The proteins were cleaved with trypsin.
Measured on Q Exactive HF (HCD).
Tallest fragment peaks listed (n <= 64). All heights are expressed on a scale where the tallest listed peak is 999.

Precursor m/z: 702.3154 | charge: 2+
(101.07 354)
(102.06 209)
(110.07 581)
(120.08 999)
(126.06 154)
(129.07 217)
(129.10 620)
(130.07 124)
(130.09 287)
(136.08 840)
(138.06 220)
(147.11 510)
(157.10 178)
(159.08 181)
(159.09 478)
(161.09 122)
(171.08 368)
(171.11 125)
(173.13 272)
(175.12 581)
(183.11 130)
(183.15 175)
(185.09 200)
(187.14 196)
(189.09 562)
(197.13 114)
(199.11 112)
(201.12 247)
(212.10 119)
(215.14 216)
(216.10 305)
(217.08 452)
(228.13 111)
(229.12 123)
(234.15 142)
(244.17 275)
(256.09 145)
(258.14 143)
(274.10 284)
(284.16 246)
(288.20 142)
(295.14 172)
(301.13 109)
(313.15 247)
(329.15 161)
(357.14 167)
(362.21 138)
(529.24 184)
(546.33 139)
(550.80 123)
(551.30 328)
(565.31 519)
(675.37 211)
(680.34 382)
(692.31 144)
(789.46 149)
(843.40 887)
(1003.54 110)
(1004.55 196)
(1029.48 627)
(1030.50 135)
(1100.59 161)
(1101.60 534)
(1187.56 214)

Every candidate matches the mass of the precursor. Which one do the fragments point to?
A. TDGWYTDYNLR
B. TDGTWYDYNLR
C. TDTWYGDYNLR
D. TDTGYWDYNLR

TDGTWYDYNLR, choice B.

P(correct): 0.99
Peak annotations: 175.12 [y1], 288.20 [y2], 565.31 [y4], 680.34 [y5], 843.40 [y6], 1029.48 [y7], 1187.56 [y9], 217.08 [b2], 274.10 [b3], 256.09 [b3-18], 357.14 [b4-18], 189.09 [a2], 136.08 [imm Y], 159.09 [imm W]
Probable second peptide in the scan: TSIPSQIEALQSK, charge 2, m/z 701.38; its peaks: 147.11 [y1], 234.15 [y2], 362.21 [y3], 546.33 [y5], 675.37 [y6], 1003.54 [y9]